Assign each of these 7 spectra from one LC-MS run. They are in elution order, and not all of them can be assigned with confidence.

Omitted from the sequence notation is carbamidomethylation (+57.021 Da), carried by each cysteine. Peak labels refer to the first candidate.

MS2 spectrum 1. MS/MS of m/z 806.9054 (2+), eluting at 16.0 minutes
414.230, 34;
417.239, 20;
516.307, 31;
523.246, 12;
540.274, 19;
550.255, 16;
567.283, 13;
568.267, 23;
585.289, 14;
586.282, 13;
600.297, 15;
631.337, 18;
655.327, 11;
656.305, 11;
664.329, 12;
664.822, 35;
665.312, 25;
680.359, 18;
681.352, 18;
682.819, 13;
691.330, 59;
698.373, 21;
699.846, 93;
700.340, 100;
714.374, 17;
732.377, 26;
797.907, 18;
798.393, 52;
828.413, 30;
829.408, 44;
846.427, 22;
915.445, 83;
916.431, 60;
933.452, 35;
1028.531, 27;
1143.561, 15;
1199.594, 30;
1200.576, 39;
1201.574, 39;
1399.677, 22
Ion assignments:
* 417.239 = y4
* 516.307 = y5
* 631.337 = y6
* 732.377 = y7
* 846.427 = y8
* 915.445 = y9
* 1028.531 = y10
* 1199.594 = y12
* 600.297 = y12(2+)
* 664.329 = y13(2+)
* 699.846 = y14(2+)
* 414.230 = b4
* 585.289 = b6
* 698.373 = b7
* 714.374 = y7-H2O
* 828.413 = y8-H2O
* 829.408 = y8-NH3
* 655.327 = y13-H2O(2+)
* 691.330 = y14-NH3(2+)
* 567.283 = b6-H2O
* 568.267 = b6-NH3
* 680.359 = b7-H2O
* 681.352 = b7-NH3
* 797.907 = parent-H2O(2+)
* 798.393 = parent-NH3(2+)
Top hit: TIAQGNLS[Dehydrated]NTDVQAAK - 0.50; alternatively TIAQGNLSNT[Dehydrated]DVQAAK - 0.35
The doubt is over which residue is modified.
Observed mass: 1611.796 Da

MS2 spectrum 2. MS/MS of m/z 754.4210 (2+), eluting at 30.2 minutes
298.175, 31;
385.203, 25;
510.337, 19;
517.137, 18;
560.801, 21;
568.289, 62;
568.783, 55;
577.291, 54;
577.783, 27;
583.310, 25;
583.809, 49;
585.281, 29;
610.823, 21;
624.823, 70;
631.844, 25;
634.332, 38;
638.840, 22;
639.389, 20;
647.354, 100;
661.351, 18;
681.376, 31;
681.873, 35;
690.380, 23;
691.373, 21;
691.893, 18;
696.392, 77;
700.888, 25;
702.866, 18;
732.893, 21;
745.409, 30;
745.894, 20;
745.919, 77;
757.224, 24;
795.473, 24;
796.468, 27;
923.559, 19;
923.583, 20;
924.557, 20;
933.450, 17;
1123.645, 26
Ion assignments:
* 510.337 = y4
* 639.389 = y5
* 696.392 = y6
* 795.473 = y7
* 923.559 = y8
* 1123.645 = y10
* 647.354 = y12(2+)
* 298.175 = b3
* 385.203 = b4
* 585.281 = b6
* 568.289 = b11(2+)
* 624.823 = b12(2+)
* 681.376 = b13(2+)
* 638.840 = y12-NH3(2+)
* 745.409 = parent-H2O(2+)
* 745.919 = parent-NH3(2+)
* 681.873 = b13(2+) M+1
* 924.557 = y8 M+1
Top hit: TLT[Dehydrated]SAEKVGEHILK - 0.50; alternatively TLTS[Dehydrated]AEKVGEHILK - 0.35
The doubt is over which residue is modified.
Observed mass: 1506.827 Da

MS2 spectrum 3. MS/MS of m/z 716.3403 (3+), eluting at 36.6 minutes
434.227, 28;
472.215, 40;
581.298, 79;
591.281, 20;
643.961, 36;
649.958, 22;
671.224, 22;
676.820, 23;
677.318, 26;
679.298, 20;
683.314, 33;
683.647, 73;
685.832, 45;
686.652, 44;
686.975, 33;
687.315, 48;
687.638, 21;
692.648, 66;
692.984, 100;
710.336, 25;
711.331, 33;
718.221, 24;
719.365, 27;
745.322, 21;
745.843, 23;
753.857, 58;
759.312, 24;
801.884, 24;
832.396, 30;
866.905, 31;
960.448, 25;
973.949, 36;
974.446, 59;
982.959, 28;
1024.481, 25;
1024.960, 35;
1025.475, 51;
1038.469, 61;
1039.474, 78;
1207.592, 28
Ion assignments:
* 434.227 = y4
* 581.298 = y5
* 832.396 = y7
* 960.448 = y8
* 753.857 = y12(2+)
* 973.949 = y16(2+)
* 1024.481 = y17(2+)
* 683.314 = y17(3+)
* 472.215 = y8-NH3(2+)
* 676.820 = y11-NH3(2+)
* 801.884 = y13-NH3(2+)
* 710.336 = parent-H2O(3+)
* 677.318 = y11-NH3(2+) M+1
* 683.647 = y17(3+) M+1
* 974.446 = y16(2+) M+1
Top hit: VTS[Dehydrated]EELHYFVQNHFTSAR - 0.15; alternatively VTSEE[Dehydrated]LHYFVQNHFTSAR - 0.10; alternatively VTSE[Dehydrated]ELHYFVQNHFTSAR - 0.10
The doubt is over which residue is modified.
Observed mass: 2145.999 Da

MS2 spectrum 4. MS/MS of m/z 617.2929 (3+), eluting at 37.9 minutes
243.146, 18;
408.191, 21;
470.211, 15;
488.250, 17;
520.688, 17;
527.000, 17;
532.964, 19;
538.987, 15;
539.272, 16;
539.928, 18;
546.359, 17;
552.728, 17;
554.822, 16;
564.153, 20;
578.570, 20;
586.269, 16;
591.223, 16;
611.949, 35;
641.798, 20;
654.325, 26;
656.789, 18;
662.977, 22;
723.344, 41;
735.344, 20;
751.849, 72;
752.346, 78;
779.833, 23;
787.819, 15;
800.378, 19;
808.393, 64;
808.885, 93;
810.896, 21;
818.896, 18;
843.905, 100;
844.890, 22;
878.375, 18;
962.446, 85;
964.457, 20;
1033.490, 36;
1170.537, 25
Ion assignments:
* 408.191 = y3
* 962.446 = y9
* 1033.490 = y10
* 1170.537 = y11
* 723.344 = y13(2+)
* 751.849 = y14(2+)
* 808.393 = y15(2+)
* 843.905 = y16(2+)
* 800.378 = b7-NH3
* 470.211 = internal GFQH
* 752.346 = y14(2+) M+1
Top hit: YALGFQHALSPST[Dehydrated]STCK - 0.25; alternatively YALGFQHALSPSTS[Dehydrated]TCK - 0.20; alternatively YALGFQHALSPS[Dehydrated]TSTCK - 0.20; alternatively YALGFQHALS[Dehydrated]PSTSTCK - 0.15
The doubt is over which residue is modified.
Observed mass: 1848.857 Da

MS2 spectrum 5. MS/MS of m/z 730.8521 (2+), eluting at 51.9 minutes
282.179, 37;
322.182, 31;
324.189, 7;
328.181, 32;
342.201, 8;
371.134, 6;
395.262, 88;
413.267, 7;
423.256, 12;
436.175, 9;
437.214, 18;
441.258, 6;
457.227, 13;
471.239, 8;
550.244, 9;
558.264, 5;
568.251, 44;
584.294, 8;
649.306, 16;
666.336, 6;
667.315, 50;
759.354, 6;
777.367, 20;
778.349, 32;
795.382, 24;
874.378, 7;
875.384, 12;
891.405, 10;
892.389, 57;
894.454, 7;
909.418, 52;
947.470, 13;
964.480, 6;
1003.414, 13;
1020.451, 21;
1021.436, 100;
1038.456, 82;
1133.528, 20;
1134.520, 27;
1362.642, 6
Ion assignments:
* 322.182 = y2
* 437.214 = y3
* 568.251 = y4
* 667.315 = y5
* 795.382 = y6
* 909.418 = y7
* 1020.451 = y8
* 1133.528 = y9
* 328.181 = b3
* 441.258 = b4
* 666.336 = b6
* 550.244 = y4-H2O
* 649.306 = y5-H2O
* 778.349 = y6-NH3
* 891.405 = y7-H2O
* 892.389 = y7-NH3
* 1003.414 = y8-NH3
* 558.264 = y9-H2O(2+)
* 423.256 = b4-H2O
* 777.367 = b7-NH3
* 342.201 = internal DII
Top hit: VDIIE[Dehydrated]NQVMDFR - 0.40
Observed mass: 1459.690 Da

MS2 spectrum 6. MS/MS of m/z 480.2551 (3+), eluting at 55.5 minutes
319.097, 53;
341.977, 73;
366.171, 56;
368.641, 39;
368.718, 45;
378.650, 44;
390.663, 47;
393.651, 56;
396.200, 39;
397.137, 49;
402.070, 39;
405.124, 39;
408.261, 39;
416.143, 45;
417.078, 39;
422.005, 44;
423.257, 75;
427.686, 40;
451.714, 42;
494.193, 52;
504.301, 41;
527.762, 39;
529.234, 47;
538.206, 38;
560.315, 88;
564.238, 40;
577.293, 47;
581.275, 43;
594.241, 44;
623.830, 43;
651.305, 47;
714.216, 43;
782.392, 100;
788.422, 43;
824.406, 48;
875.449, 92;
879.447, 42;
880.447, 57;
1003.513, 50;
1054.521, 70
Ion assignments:
* 423.257 = y3
* 560.315 = y4
* 788.422 = y6
* 875.449 = y7
* 1003.513 = y8
* 879.447 = b8
* 581.275 = b10-H2O(2+)
Top hit: PPLQQSLDHYLK - 0.70
Observed mass: 1437.743 Da

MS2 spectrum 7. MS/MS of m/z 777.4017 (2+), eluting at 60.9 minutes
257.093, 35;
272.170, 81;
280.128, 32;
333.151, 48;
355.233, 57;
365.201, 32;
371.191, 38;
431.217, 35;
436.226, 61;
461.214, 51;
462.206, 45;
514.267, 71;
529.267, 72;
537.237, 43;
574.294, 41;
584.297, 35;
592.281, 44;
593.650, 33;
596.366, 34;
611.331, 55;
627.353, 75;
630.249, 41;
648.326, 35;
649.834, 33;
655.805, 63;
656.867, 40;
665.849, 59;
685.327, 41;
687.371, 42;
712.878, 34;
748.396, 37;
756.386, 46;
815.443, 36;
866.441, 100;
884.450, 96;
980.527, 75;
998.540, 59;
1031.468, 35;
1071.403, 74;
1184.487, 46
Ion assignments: no assignments
Top hit: unassigned
Observed mass: 1552.789 Da

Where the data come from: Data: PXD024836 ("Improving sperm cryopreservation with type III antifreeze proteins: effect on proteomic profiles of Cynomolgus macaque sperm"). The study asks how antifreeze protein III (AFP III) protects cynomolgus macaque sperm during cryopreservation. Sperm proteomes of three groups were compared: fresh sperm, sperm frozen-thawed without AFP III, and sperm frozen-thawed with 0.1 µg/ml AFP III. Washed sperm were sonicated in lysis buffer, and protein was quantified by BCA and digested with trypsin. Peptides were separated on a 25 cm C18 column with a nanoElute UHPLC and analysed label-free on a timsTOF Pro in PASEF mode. Conditions of this sample: organism: Macaca fascicularis; material: sperm. The proteins underwent trypsin digestion. Recorded on timsTOF Pro.